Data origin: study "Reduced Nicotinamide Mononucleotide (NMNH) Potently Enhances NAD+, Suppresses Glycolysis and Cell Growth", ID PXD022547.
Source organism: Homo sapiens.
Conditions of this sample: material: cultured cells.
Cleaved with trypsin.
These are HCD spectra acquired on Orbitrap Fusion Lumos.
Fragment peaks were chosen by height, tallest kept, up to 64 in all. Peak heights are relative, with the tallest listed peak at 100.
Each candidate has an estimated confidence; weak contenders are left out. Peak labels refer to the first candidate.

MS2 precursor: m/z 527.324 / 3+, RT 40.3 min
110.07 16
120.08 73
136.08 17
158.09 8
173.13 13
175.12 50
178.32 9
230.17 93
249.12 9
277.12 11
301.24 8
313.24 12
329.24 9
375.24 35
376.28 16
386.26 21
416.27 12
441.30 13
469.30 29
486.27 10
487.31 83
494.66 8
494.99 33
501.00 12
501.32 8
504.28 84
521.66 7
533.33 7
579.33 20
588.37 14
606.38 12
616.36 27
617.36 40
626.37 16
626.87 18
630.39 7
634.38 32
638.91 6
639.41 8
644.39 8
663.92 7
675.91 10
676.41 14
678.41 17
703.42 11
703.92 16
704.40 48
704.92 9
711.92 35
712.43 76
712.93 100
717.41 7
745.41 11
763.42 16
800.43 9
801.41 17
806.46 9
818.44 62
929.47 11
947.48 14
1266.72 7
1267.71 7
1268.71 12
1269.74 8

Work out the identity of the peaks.
y(1) = 175.12; y(6)++ = 501.32; y(8)++ = 626.37; b(1) = 329.24; b(2) = 416.27; b(3) = 579.33; b(4) = 678.41; b(5) = 806.46; b(7)++ = 638.91; b(8)++ = 703.42; y(1)-NH3 = 158.09; y(3)-NH3 = 644.39; y(8)-H2O++ = 617.36; b(7)-NH3++ = 630.39; a(1) = 301.24; p-NH3+++ = 521.66; Imm-Y = 136.08; whole tag = 230.17; y(8)++ M+1 = 626.87; b(7)++ M+1 = 639.41; b(8)++ M+1 = 703.92

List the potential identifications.
[TMT6plex]-VSYVQLK[TMT6plex]ER - firm